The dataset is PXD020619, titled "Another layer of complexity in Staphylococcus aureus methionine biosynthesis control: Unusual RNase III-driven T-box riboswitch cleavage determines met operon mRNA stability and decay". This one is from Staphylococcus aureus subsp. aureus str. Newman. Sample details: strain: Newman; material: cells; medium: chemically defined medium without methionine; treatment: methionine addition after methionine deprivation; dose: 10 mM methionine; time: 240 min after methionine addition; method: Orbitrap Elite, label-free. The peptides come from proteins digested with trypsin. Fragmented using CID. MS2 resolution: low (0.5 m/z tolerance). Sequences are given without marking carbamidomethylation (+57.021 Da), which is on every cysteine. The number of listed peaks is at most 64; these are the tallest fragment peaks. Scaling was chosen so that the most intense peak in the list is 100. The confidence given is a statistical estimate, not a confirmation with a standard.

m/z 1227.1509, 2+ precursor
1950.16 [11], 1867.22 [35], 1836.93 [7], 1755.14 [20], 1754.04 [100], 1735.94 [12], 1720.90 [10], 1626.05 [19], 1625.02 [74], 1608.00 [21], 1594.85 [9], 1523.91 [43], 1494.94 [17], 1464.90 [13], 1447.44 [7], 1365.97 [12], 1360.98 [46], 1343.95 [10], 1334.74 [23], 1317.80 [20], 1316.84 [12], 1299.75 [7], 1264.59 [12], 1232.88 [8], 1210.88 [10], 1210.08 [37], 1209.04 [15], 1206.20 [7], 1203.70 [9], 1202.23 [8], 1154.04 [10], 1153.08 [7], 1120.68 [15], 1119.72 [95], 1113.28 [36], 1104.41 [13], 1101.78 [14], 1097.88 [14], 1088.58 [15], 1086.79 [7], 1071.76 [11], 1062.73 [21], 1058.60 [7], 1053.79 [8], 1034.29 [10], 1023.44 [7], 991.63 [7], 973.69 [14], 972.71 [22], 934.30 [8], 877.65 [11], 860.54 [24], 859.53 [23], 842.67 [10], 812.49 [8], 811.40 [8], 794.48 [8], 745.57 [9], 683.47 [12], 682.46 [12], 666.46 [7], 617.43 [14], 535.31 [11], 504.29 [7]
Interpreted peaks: 504.29 y4, 617.43 y5, 682.46 b7-H2O, 683.47 b7-NH3, 745.57 y6, 811.40 b8-H2O, 812.49 b8-NH3, 859.53 y7, 877.65 y14(2+), 934.30 y15(2+), 972.71 y8, 973.69 y8 iso1, 1034.29 y17(2+), 1053.79 y18-H2O(2+), 1062.73 y18(2+), 1097.88 b19(2+), 1101.78 y9-H2O, 1104.41 y19-H2O(2+), 1113.28 y19(2+), 1119.72 y9, 1120.68 y9 iso1, 1203.70 b11-H2O, 1232.88 y10, 1317.80 b12-NH3, 1334.74 b12, 1360.98 y11, 1523.91 y12, 1594.85 b14, 1608.00 y13-NH3, 1625.02 y13, 1626.05 y13 iso1, 1735.94 y14-H2O, 1754.04 y14, 1755.14 y14 iso1, 1836.93 b16, 1867.22 y15, 1950.16 b17
Peptide call: NNTGSLIETYQIFLNKLEDLK 99%
Modifications: none
Share of listed intensity explained: 73%
Backbone bonds with an ion: 16 of 20
Protein: Phosphoribosylaminoimidazole-succinocarboxamide synthase (purC, A6QFS5)
Location: 214-234
Taxon: Staphylococcus aureus
Neutral mass: 2452.287 Da
Stretches of unproven order: S5-L6, E18-D19, L20-K21